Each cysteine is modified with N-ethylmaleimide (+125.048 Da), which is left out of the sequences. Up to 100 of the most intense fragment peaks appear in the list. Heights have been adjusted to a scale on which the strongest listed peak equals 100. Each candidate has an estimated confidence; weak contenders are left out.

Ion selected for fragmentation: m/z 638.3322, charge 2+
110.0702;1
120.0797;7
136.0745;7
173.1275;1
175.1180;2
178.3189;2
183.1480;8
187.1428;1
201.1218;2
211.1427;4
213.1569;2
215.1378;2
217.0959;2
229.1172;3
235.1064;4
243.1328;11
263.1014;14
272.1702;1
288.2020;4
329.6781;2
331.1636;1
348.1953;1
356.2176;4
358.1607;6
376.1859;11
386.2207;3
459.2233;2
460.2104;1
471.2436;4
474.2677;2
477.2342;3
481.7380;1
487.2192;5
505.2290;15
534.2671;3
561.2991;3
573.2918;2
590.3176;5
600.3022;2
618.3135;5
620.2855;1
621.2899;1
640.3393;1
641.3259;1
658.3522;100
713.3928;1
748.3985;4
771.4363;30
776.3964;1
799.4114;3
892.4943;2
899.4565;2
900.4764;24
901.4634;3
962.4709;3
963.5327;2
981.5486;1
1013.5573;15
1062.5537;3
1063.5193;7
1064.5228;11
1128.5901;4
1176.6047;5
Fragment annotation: y6 658.3522; y7 771.4363; y8 900.4764; y9 1013.5573; b4 505.2290; b2 263.1014; b3 376.1859; int. LE 243.1328; int. LP-CO 183.1480; imm(F) 120.0797; int. DLE 358.1607; b5 618.3135; a5 590.3176; b4-H2O 487.2192; int. LEL 356.2176; a2 235.1064; int. DLEL 471.2436; y10 1128.5901; int. LP 211.1427; y2 288.2020; a4 477.2342; int. DL 229.1172; y5 561.2991; y7++ 386.2207; int. LE-CO 215.1378; y1 175.1180; int. DL-CO 201.1218; y6++ 329.6781; y4 474.2677; b5-H2O 600.3022; y6-H2O 640.3393; y6-NH3 641.3259; a3 348.1953
Best candidate: FDLELPSGEIR (prob. 99%)
Molecular formula: C57H90N14O19
Calculated monoisotopic mass: 1274.6507 Da
Mass error: -0.6 ppm
Share of listed intensity explained: 80%
Precursor neutral mass: 1274.650 Da
Order not fixed by the main ion series: G8-E9

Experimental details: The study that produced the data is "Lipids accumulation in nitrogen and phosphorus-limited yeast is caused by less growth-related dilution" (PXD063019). The study's record names Yarrowia lipolytica and Rhodotorula toruloides. Sample details: strain: IFO0880; material: cells; method: label-free data-dependent acquisition, Orbitrap Fusion Lumos. Proteolysis: trypsin. Tandem mass spectra were obtained by HCD.